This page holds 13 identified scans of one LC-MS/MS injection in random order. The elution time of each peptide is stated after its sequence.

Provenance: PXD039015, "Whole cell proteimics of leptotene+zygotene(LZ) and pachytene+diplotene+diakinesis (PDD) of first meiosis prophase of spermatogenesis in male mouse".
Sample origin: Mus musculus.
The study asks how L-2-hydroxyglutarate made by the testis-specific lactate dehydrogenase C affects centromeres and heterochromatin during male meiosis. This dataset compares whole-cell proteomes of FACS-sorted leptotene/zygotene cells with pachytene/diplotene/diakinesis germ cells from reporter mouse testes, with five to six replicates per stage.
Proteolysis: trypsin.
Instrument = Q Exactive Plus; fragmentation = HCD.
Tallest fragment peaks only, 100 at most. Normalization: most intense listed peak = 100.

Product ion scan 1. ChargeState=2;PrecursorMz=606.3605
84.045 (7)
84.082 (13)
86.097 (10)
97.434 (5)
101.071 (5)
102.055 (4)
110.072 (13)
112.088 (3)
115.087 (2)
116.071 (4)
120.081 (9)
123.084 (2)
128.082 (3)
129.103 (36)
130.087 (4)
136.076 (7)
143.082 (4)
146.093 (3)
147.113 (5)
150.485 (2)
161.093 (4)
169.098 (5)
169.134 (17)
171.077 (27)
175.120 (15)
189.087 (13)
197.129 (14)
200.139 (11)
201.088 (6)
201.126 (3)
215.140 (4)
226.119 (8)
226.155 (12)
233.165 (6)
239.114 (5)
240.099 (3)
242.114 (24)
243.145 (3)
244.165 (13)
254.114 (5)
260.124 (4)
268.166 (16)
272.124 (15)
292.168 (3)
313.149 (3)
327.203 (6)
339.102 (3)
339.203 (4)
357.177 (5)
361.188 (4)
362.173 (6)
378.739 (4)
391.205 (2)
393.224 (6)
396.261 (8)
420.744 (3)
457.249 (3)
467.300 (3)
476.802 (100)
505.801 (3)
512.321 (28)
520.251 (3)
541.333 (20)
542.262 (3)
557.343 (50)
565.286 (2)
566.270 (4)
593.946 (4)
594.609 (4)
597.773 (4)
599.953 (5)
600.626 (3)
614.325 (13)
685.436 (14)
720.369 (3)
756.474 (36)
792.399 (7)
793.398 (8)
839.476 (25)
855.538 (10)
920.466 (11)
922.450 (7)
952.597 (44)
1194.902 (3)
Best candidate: STAPVAKPLATR, high, 99%
Matched peaks: K-NH3 immonium 84.082; L/I immonium 86.097; R-NH3 immonium 112.088; a2 161.093; int AP 169.098; int PV-CO 169.134; b2-H2O 171.077; y1 175.120; b2 189.087; int PV 197.129; int AK 200.139; int KP 226.155; b3-H2O 242.114; b3 260.124; int APV 268.166; int APVA 339.203; b4 357.177; y7++ 378.739; int PVAK 396.261; y9++ 476.802; y10++ 512.321; y5 557.343; y6 685.436; y7 756.474; y8 855.538; y9 952.597
RT (min): 61.7

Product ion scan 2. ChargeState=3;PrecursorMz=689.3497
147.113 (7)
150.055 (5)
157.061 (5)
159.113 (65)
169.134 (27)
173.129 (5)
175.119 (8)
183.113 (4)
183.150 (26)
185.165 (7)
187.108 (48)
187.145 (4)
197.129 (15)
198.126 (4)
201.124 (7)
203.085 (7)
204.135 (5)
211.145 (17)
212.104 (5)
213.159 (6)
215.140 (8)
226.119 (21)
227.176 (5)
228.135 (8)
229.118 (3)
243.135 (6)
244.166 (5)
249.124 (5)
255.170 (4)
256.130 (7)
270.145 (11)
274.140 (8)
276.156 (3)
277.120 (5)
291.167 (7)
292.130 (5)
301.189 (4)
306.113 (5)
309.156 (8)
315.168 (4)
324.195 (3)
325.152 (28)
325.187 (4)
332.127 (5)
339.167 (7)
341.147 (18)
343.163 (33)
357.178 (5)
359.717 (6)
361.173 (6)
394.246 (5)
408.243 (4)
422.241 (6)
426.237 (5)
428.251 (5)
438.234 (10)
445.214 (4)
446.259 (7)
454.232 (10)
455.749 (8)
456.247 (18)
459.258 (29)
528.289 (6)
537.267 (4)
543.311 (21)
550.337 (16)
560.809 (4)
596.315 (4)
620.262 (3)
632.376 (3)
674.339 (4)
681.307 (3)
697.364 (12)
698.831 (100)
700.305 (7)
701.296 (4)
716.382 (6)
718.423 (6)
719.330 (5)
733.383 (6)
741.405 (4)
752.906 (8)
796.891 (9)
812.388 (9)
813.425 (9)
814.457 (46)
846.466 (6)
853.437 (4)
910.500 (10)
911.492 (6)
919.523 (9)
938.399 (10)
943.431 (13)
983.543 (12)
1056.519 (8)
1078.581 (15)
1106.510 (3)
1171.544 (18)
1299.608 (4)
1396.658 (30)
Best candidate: SVSSIPVPQDIMDTHPASGK, high, 99%
Matched peaks: y1 147.113; a2 159.113; int PV-CO 169.134; int SI-CO 173.129; int SI-H2O 183.113; int IP-CO 183.150; b2 187.108; int PV 197.129; int PQ-CO 198.126; int SI 201.124; y2 204.135; int IP 211.145; int PQ 226.119; int DI 229.118; b3-H2O 256.130; b3 274.140; y3 291.167; int PQD 341.147; b4-H2O 343.163; int QDI 357.178; b4 361.173; int PVPQ 422.241; int PQDI 454.232; b5-H2O 456.247; y5 459.258; int PVPQD 537.267; y6 596.315; y7 697.364; y13++ 698.831; y15++ 796.891; y8 812.388; y16++ 853.437; y9 943.431; y10 1056.519; y11 1171.544; y12 1299.608; y13 1396.658
Probable co-eluting peptide: AGVPLPPNLKPAPPPTIEEK (3+, m/z 689.06): b3 228.135; y2 276.156; b4 325.187; b7 632.376; y6 716.382; y10 1078.581
RT (min): 100.2

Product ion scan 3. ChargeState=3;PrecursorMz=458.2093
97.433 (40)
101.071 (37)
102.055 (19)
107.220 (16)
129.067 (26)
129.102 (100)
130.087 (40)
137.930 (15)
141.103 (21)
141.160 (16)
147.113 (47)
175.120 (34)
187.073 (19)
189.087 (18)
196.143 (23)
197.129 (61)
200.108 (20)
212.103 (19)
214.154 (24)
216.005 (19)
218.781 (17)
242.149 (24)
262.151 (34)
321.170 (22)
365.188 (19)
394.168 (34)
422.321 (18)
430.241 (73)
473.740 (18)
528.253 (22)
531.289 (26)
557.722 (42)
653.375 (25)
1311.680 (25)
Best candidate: QLQTDSGDEHSR, high, 99%
Matched peaks: a1 101.071; E immonium 102.055; y1 175.120; y3++ 200.108; a2 214.154; b2 242.149; y2 262.151; y7++ 394.168; y4 528.253; y10-NH3++ 557.722
RT (min): 44.5

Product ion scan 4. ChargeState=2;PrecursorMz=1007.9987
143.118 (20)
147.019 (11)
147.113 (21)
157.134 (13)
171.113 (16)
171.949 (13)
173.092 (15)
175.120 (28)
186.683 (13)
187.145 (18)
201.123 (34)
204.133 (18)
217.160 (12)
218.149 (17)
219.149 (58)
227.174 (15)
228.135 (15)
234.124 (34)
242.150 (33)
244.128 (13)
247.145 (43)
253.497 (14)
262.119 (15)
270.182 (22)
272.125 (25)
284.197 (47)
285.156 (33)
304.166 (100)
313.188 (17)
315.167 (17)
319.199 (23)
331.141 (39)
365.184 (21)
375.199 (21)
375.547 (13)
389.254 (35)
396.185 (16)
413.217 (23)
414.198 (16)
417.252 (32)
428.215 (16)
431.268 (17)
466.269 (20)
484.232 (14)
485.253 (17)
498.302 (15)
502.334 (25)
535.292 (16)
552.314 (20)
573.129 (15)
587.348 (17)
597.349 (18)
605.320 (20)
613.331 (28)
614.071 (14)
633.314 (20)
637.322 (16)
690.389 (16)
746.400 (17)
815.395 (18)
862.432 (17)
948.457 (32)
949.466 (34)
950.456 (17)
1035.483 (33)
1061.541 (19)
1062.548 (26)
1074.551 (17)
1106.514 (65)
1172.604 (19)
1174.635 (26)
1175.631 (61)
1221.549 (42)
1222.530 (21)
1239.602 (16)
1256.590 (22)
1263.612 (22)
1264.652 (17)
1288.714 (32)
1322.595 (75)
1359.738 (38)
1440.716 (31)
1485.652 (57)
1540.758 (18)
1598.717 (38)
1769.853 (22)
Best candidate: FVGLLYTDAGYSDFFTAK, high, 99%
Matched peaks: y1 147.113; y2-NH3 201.123; y2 218.149; a2 219.149; b2 247.145; int VGL 270.182; int GLL 284.197; b3 304.166; y3 319.199; a4 389.254; b4 417.252; y4 466.269; y5 613.331; y7 815.395; y9 1035.483; y10 1106.514; y11 1221.549; y12 1322.595; y13 1485.652; y14 1598.717
RT (min): 136.6

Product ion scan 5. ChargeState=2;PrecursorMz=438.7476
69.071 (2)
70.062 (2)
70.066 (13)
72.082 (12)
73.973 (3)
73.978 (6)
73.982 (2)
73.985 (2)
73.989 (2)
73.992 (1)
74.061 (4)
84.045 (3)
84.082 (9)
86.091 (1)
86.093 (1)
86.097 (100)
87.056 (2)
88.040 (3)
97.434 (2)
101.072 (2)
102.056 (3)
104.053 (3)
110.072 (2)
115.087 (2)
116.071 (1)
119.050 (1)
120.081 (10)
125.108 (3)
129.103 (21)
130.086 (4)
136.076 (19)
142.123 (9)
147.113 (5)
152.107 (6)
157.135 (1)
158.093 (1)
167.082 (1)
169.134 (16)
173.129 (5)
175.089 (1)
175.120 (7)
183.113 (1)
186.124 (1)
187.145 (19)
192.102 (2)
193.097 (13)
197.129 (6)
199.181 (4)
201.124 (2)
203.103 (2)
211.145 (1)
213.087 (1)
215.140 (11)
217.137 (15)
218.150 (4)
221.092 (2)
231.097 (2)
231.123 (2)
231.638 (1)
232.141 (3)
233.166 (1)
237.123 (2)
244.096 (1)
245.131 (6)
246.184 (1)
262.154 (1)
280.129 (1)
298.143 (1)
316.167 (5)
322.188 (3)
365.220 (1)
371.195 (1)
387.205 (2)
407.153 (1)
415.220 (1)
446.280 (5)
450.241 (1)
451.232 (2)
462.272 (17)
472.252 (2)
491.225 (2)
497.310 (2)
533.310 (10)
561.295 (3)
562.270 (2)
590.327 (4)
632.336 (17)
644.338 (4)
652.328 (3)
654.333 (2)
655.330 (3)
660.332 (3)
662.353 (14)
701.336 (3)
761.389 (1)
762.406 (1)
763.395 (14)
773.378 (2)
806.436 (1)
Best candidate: LTEAPFAK, high, 99%
Matched peaks: P immonium 70.066; T immonium 74.061; E-H2O immonium 84.045; K-NH3 immonium 84.082; L/I immonium 86.097; E immonium 102.056; F immonium 120.081; y1-H2O 129.103; y1-NH3 130.086; y1 147.113; a2 187.145; b2-H2O 197.129; y2-NH3 201.124; int TE-CO 203.103; int TE-H2O 213.087; b2 215.140; y2 218.150; int TE 231.097; y4++ 231.638; int PF 245.131; int EAP-H2O 280.129; int EAP 298.143; int APF 316.167; y3 365.220; int APFA 387.205; b4 415.220; y4 462.272; y5 533.310; y6-H2O 644.338; y6 662.353; y7 763.395
RT (min): 76.5

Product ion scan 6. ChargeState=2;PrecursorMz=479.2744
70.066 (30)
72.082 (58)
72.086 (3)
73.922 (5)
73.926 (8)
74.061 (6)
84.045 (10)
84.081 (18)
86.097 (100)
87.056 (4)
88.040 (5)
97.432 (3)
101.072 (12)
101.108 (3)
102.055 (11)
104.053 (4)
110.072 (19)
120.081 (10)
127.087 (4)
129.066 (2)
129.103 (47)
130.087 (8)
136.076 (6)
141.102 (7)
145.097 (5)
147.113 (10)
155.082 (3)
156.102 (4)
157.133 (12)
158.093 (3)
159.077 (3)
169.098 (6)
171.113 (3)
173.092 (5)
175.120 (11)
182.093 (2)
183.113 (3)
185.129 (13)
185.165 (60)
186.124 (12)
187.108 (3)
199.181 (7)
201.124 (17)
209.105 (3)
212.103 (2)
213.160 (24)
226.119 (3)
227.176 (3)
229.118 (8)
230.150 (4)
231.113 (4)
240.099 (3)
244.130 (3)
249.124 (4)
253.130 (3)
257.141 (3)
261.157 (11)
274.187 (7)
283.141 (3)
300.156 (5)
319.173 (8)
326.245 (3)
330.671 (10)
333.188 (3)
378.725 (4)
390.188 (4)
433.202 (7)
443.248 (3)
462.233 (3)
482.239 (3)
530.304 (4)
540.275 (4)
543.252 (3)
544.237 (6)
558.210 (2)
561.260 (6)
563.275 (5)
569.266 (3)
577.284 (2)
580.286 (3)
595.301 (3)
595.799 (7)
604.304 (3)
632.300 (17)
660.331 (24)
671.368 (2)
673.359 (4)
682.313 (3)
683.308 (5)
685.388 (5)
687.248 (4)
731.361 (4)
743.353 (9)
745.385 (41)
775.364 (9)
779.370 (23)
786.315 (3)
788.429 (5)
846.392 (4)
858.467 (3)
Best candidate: VILAQGDNK, high, 99%
Matched peaks: V immonium 72.082; Q-NH3 immonium 84.045; K-NH3 immonium 84.081; L/I immonium 86.097; N immonium 87.056; D immonium 88.040; Q immonium 101.072; K immonium 101.108; y1-H2O 129.103; y1-NH3 130.087; y1 147.113; a2 185.165; b2 213.160; y2-NH3 244.130; y2 261.157; b3 326.245; y4 433.202; y5-H2O 543.252; y5-NH3 544.237; y5 561.260; y6 632.300; y7 745.385; y8 858.467
RT (min): 62.5

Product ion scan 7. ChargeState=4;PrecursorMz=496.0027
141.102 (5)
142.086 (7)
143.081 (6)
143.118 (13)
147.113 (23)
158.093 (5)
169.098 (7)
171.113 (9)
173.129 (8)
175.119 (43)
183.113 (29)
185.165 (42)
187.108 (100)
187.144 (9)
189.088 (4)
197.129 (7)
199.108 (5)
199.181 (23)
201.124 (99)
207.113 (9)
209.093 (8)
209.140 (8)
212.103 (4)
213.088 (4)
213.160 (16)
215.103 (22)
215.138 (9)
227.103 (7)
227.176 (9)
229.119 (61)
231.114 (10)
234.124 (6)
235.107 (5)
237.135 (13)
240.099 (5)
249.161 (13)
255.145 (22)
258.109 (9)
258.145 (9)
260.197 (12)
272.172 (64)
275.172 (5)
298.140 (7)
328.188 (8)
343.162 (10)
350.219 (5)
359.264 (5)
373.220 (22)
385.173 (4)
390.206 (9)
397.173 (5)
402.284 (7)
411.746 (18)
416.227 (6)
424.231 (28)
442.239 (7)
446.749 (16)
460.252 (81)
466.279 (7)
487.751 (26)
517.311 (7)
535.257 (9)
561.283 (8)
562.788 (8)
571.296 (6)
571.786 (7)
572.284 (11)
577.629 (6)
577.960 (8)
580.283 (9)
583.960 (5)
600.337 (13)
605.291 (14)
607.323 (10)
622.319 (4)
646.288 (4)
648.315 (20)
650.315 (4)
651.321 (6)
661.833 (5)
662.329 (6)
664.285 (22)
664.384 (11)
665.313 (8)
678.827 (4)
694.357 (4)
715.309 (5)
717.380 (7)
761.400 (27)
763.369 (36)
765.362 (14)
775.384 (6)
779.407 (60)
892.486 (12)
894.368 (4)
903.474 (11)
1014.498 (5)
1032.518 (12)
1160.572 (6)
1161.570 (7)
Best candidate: DVQEFRKPEASSFSTPR, high, 99%
Matched peaks: y1-NH3 158.093; y1 175.119; a2 187.108; b2 215.103; y2-NH3 255.145; y2 272.172; int PEA 298.140; b3 343.162; y3 373.220; int PEAS 385.173; y4-H2O 442.239; y4 460.252; int QEFR 561.283; y5 607.323; b12-H2O++ 678.827; y6 694.357; y7-H2O 763.369; b7 903.474
RT (min): 80.0

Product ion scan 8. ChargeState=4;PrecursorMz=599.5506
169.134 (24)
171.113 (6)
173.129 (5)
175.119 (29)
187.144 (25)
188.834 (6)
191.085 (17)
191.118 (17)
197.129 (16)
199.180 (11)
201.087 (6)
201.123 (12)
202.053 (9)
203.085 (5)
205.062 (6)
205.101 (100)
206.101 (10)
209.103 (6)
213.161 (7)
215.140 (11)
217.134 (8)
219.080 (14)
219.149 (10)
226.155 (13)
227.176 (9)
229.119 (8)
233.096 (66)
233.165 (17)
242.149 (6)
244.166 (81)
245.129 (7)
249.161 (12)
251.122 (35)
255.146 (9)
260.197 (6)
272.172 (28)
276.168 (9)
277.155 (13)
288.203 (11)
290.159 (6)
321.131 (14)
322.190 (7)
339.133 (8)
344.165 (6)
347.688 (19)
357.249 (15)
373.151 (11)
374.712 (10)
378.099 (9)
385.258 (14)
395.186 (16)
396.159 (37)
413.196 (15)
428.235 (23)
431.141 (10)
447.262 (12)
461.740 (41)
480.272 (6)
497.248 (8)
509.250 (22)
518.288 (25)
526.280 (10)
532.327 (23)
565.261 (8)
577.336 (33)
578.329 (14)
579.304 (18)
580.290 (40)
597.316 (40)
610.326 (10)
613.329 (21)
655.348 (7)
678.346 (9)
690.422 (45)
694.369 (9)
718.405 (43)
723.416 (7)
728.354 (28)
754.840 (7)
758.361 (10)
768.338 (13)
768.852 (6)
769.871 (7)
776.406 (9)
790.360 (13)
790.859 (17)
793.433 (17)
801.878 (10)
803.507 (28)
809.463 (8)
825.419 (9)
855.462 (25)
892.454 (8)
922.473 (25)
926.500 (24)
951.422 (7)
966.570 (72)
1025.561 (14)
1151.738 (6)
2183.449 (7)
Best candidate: QFHLAPVM[+15.9949]DDAEVAHWFLPR, high, 99%
Matched peaks: y1 175.119; y2-NH3 255.146; y2 272.172; b5-H2O++ 290.159; int HLA 322.190; int PVM[+15.9949] 344.165; b6++ 347.688; int M[+15.9949]DD 378.099; y3 385.258; b3-H2O 395.186; b3 413.196; y6++ 428.235; int DDAE 431.141; b8-H2O++ 461.740; b4-NH3 509.250; b4 526.280; y4 532.327; b5-H2O 579.304; b5-NH3 580.290; b5 597.316; y10++ 613.329; b6 694.369; y5 718.405; y12++ 728.354; y13-CH4SO++ 769.871; b7-NH3 776.406; b7 793.433; y13++ 801.878; y6 855.462; b8-H2O 922.473; y7 926.500; y8 1025.561
RT (min): 119.4

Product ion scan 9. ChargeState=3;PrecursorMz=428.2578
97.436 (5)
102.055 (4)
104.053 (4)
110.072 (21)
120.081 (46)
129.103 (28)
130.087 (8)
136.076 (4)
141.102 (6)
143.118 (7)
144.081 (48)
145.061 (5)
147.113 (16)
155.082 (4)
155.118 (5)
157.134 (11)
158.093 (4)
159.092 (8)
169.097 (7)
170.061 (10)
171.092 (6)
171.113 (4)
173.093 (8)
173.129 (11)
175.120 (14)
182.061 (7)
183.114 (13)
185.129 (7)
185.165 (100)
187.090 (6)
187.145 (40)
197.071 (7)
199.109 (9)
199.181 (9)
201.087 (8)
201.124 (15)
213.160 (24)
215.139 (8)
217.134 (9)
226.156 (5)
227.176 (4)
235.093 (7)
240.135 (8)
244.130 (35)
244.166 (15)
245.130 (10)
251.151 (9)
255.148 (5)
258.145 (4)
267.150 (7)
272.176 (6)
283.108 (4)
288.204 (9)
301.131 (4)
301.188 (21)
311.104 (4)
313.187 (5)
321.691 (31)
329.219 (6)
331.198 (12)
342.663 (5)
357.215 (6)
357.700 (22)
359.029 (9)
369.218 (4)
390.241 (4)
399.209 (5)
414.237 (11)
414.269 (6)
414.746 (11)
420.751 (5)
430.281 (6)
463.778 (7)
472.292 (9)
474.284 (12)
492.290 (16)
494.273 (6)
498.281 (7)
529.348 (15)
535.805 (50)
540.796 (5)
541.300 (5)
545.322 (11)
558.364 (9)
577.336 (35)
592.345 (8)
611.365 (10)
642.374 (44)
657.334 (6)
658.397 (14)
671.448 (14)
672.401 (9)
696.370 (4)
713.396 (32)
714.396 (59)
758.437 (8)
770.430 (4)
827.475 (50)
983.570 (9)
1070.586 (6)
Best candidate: VLSGVLHYLGPK, high, 99%
Matched peaks: H immonium 110.072; y1-H2O 129.103; y1-NH3 130.087; Y immonium 136.076; y1 147.113; a2 185.165; b2 213.160; y2-H2O 226.156; int LSG-H2O 240.135; int SGV 244.130; y2 244.166; int LSG 258.145; y3 301.188; a4 329.219; b4 357.215; y6++ 357.700; y4 414.269; y8++ 463.778; y9++ 492.290; y10++ 535.805; y5 577.336; y11++ 592.345; y6 714.396; y7 827.475; y9 983.570
RT (min): 97.2

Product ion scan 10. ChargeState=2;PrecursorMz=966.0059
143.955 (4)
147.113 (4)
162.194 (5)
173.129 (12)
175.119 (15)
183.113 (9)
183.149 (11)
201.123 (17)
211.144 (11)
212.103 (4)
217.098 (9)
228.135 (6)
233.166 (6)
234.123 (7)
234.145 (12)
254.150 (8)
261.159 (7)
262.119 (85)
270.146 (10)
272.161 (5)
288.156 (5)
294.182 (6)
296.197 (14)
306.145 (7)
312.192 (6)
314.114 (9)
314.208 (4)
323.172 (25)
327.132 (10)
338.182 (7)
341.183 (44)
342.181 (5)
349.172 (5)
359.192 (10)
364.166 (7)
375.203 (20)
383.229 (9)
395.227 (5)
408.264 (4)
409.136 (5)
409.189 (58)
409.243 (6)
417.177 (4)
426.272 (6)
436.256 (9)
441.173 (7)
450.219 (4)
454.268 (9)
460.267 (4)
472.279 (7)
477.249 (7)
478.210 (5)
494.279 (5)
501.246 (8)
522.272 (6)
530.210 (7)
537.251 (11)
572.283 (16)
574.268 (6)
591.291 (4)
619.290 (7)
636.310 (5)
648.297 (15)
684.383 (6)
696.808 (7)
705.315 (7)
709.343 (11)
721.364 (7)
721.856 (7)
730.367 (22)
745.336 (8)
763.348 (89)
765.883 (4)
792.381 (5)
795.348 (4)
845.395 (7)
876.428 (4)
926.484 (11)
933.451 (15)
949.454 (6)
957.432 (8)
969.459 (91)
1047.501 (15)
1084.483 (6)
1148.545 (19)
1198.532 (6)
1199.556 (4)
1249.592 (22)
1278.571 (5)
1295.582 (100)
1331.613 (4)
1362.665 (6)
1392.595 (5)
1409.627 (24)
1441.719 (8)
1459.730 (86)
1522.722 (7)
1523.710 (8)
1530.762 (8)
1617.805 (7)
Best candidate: LSLSAPLTTNGLPESTDSK, high, 99%
Matched peaks: y1 147.113; a2 173.129; b2-H2O 183.113; b2 201.123; y2 234.145; int LSA-H2O 254.150; int SLS-H2O 270.146; int LSA 272.161; int SLS 288.156; int PLT-H2O 294.182; b3-H2O 296.197; int PLT 312.192; b3 314.208; y3 349.172; int SLSA 359.192; b4-H2O 383.229; y4 450.219; b5-H2O 454.268; b5 472.279; int PESTD 530.210; y5 537.251; y14-H2O++ 721.364; y14-NH3++ 721.856; y14++ 730.367; y7-H2O 745.336; y7 763.348; y15++ 765.883; y8 876.428; y9 933.451; y10 1047.501; y11 1148.545; y12 1249.592; y13 1362.665; y14-H2O 1441.719; y14 1459.730; y15 1530.762; y16 1617.805
RT (min): 107.6

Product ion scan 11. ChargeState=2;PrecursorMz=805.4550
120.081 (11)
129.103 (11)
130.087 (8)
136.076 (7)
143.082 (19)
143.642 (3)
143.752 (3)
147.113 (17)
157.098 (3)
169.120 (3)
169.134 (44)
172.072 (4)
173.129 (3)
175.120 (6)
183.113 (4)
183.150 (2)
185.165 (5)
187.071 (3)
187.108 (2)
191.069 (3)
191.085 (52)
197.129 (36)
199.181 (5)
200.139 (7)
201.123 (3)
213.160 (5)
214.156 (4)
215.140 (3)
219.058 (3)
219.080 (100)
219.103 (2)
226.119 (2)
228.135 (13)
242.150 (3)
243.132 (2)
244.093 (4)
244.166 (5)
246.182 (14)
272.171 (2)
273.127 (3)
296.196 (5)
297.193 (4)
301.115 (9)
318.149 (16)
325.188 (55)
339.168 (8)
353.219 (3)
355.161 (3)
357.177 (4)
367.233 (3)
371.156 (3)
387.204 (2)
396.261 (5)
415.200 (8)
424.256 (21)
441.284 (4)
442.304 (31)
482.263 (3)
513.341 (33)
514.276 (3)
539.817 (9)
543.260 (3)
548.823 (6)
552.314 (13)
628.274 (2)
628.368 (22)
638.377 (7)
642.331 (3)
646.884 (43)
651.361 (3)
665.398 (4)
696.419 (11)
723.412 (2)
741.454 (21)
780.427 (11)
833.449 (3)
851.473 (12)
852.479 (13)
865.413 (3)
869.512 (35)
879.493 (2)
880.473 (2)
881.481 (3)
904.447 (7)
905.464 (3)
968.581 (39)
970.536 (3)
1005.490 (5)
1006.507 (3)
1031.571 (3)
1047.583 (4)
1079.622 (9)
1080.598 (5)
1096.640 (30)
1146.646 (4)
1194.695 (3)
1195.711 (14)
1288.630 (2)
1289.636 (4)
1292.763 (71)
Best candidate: SMVPVQVQLDAPVVK, high, 99%
Matched peaks: y1-H2O 129.103; y1-NH3 130.087; y1 147.113; int VP-CO 169.134; int DA 187.071; a2 191.085; int VP 197.129; int VQ-CO 200.139; int QL-CO 214.156; b2 219.080; int VQ 228.135; int QL 242.150; y2 246.182; int VPV 296.196; b3 318.149; int PVQ 325.188; int QLD 357.177; int APVV 367.233; b4 415.200; int VPVQ 424.256; y4 442.304; y5 513.341; b5 514.276; y10-H2O++ 539.817; y10++ 548.823; int PVQVQ 552.314; y6 628.368; y12-NH3++ 638.377; b6 642.331; y12++ 646.884; int PVQVQL 665.398; y13++ 696.419; y7 741.454; y8-NH3 852.479; y8 869.512; y9 968.581; y10-NH3 1079.622; y10 1096.640; y11 1195.711; y12 1292.763
RT (min): 111.4

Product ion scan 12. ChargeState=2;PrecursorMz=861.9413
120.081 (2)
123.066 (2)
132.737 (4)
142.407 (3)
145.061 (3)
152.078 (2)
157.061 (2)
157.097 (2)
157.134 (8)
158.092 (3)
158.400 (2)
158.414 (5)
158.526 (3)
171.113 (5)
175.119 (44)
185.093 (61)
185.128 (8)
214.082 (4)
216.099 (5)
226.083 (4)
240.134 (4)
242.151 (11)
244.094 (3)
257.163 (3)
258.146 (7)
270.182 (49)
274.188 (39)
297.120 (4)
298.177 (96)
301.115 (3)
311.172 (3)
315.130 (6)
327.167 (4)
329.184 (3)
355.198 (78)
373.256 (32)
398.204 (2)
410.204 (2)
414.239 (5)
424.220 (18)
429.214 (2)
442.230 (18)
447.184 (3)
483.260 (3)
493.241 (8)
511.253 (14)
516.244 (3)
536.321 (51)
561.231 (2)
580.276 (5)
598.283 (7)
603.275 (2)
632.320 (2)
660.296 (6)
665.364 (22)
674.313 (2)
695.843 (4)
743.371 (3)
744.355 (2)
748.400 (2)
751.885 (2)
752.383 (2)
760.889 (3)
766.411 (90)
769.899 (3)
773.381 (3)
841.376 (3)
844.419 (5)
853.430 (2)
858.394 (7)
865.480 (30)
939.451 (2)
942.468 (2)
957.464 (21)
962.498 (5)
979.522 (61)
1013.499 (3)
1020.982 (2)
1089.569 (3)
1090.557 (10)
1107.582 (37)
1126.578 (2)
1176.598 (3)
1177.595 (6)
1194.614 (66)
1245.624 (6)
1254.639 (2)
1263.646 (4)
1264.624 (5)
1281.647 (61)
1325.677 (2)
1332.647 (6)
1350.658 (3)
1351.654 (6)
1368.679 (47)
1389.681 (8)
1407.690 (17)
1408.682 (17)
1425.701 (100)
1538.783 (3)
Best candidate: [+42.0106]-AALGSSSQNVTEYVVR, high, 99%
Matched peaks: int GS 145.061; a2 157.097; int AL-CO 157.134; y1-NH3 158.092; int LG 171.113; y1 175.119; b2 185.093; int AL 185.128; int SQ 216.099; int LGS-H2O 240.134; int ALG 242.151; y2-NH3 257.163; int LGS 258.146; a3 270.182; y2 274.188; b3 298.177; int ALGS 329.184; b4 355.198; y3 373.256; b5-H2O 424.220; int SQNV 429.214; b5 442.230; b6-H2O 511.253; y4 536.321; b7-H2O 598.283; y11-H2O++ 632.320; y5 665.364; b8 744.355; y6-H2O 748.400; y14-H2O++ 760.889; y6 766.411; y14++ 769.899; b9-NH3 841.376; precursor-NH3++ 853.430; b9 858.394; y7 865.480; b10-H2O 939.451; b10 957.464; y8-NH3 962.498; y8 979.522; y9-H2O 1089.569; y9-NH3 1090.557; y9 1107.582; y10-H2O 1176.598; y10-NH3 1177.595; y10 1194.614; y11-H2O 1263.646; y11-NH3 1264.624; y11 1281.647; y12-H2O 1350.658; y12-NH3 1351.654; y12 1368.679; y13-H2O 1407.690; y13-NH3 1408.682; y13 1425.701; y14 1538.783
RT (min): 114.9

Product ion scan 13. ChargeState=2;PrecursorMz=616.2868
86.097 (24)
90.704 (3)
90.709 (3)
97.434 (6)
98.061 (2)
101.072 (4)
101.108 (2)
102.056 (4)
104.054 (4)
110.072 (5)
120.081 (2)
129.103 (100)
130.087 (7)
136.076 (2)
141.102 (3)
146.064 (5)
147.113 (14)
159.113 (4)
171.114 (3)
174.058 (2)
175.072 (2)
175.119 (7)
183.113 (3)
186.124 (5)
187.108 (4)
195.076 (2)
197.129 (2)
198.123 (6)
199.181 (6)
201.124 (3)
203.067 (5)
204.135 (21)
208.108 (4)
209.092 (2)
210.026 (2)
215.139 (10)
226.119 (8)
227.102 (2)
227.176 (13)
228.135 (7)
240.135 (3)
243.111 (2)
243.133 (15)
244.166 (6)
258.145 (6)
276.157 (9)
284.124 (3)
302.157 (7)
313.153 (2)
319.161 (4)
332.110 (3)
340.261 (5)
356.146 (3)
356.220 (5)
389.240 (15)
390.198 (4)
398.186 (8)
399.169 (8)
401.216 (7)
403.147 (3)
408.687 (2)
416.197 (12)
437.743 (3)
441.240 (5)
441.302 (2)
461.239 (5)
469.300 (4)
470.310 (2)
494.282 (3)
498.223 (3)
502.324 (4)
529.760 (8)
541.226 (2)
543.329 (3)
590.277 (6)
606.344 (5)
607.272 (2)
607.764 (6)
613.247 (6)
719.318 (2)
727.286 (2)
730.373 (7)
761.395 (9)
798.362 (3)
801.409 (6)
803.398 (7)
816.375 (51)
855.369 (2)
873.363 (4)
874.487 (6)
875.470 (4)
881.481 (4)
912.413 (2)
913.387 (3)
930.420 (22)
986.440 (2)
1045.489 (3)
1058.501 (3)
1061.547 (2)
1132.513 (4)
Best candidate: [+42.0106]-MKNPEEAADGK, high, 99%
Matched peaks: K immonium 101.108; E immonium 102.056; M immonium 104.054; y1-H2O 129.103; y1-NH3 130.087; a1 146.064; y1 147.113; b1 174.058; y2-H2O 186.124; y2-NH3 187.108; y2 204.135; b2 302.157; y3 319.161; int PEE 356.146; y4 390.198; b3-H2O 398.186; b3-NH3 399.169; y8++ 408.687; b3 416.197; y5 461.239; int PEEAA 498.223; y10++ 529.760; y6 590.277; precursor-H2O++ 607.272; precursor-NH3++ 607.764; int PEEAAD 613.247; y7 719.318; y8-H2O 798.362; y8 816.375; y9-H2O 912.413; y9-NH3 913.387; y9 930.420; y10 1058.501
RT (min): 70.0